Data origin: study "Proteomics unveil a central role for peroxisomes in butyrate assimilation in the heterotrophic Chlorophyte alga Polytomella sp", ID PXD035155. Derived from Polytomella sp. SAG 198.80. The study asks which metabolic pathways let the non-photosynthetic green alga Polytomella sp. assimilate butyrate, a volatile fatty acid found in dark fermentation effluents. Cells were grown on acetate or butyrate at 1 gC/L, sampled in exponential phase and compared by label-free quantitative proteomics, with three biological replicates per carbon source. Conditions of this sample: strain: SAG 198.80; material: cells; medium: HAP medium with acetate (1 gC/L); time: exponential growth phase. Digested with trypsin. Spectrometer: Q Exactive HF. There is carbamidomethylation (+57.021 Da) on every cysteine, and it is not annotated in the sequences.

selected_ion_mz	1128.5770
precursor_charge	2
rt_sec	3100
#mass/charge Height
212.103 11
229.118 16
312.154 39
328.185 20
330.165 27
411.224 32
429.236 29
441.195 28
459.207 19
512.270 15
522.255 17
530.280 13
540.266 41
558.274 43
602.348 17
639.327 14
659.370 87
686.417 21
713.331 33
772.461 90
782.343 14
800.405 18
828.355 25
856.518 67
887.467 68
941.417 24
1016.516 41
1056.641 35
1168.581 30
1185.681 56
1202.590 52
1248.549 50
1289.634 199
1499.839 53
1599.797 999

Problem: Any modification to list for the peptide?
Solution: No modifications to list.

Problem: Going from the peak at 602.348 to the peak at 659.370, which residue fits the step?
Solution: Observed difference: 57.022. Matching residue: glycine (G). Residue mass: 57.021.

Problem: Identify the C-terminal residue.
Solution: Lysine, written K.

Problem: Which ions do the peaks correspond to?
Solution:
| m/z | ion |
|---|---|
| 212.103 | PN internal |
| 229.118 | VE internal |
| 312.154 | b3-H2O |
| 328.185 | VVE internal |
| 330.165 | b3 |
| 411.224 | b4-H2O |
| 429.236 | b4 |
| 530.280 | a5 |
| 540.266 | b5-H2O |
| 558.274 | b5 |
| 602.348 | y6 |
| 639.327 | b6-H2O |
| 659.370 | y7 |
| 772.461 | y8 |
| 800.405 | y15^2 |
| 887.467 | y9 |
| 1016.516 | y10 |
| 1202.590 | y11 |
| 1289.634 | y12 |
| 1599.797 | y15 |

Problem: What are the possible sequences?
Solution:
#1 ETVVEVPNVSWEDIGGLEGVK 0.99

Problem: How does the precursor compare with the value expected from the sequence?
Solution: Expected m/z 1128.5733; deviation +3.2 ppm.